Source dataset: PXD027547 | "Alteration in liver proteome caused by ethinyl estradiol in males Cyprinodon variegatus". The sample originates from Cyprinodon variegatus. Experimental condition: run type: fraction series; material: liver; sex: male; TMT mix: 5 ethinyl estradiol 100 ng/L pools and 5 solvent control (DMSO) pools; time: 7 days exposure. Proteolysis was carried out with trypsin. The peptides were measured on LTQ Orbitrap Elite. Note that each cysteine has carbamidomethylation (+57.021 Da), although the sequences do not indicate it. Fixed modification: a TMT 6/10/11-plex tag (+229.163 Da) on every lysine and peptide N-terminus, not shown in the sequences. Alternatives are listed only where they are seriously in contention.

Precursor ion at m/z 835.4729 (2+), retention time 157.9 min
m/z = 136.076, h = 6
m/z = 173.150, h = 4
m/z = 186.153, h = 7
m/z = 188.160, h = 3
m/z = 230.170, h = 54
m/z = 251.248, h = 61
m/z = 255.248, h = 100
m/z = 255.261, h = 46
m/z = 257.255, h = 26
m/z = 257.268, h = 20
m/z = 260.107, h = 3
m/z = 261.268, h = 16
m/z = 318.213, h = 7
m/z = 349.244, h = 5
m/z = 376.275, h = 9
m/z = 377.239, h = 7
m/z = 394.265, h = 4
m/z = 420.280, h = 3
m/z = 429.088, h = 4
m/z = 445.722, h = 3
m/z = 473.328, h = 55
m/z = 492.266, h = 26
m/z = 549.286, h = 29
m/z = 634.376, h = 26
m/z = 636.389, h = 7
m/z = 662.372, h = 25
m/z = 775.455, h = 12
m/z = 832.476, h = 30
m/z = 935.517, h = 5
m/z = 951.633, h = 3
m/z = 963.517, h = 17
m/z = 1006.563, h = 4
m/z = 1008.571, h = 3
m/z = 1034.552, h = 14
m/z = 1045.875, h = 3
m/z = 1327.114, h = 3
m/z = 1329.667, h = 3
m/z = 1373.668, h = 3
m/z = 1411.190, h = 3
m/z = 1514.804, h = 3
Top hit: FDGILGMAYPK, probability 0.99
Chemical formula: C73[13C]8H126N14[15N]2O19S
Theoretical neutral mass: 1668.9315 Da
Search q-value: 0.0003
Organism: Cyprinodon variegatus
Precursor neutral mass: 1668.931 Da
Peak annotations: immonium Y = 136.076, cleaved tag = 230.170, int(GMA) = 260.107, a1 = 349.244, y1 = 376.275, b1 = 377.239, y2 = 473.328, b2 = 492.266, b3 = 549.286, a4 = 634.376, y3 = 636.389, b4 = 662.372, b5 = 775.455, b6 = 832.476, a7 = 935.517, b7 = 963.517, a8 = 1006.563, y7 = 1008.571, b8 = 1034.552